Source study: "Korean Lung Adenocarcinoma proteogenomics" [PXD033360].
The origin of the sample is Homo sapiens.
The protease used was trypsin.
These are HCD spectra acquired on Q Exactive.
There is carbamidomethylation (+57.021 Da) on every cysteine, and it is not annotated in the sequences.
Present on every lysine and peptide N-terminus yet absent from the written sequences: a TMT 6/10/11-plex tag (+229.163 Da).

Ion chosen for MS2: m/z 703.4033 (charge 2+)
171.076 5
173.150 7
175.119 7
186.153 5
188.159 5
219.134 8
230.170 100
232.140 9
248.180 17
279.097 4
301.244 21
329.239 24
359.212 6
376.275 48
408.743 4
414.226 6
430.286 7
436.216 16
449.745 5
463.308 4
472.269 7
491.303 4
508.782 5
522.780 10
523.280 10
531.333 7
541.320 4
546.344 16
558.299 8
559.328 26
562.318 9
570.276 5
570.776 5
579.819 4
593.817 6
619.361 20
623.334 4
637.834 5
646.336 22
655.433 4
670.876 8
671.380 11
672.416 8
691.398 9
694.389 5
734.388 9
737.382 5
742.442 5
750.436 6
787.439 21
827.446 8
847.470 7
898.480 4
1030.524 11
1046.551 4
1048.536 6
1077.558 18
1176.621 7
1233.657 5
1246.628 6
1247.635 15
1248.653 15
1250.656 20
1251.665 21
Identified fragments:
376.28 → y1+ +K
491.30 → y2+ +D
619.36 → y3+ +Q
734.39 → y4+ +D
847.47 → y5+ +I
1077.56 → y7+ +TE
329.24 → b1+ +V
430.29 → b2+ +T
559.33 → b3+ +E
672.42 → b4+ +I
787.44 → b5+ +D
1030.52 → b7+ +QD
541.32 → b3-H2O+
898.48 → b6-NH3+
301.24 → a1+
531.33 → a3+
694.39 → p-H2O++
230.17 → whole tag
Putative IDs:
1. VTEIDQDK | 99%
PTMs: only the fixed ones
Molecular formula: C55[13C]8H106N12[15N]2O21
Calculated mass: 1404.7866 Da
Precursor error: +3.9 ppm
Bond coverage: 7 of 7
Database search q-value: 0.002
Species: Homo sapiens
Measured neutral mass: 1404.792 Da
Cleavage: one end was not made by the enzyme
Order not fixed by the main ion series: none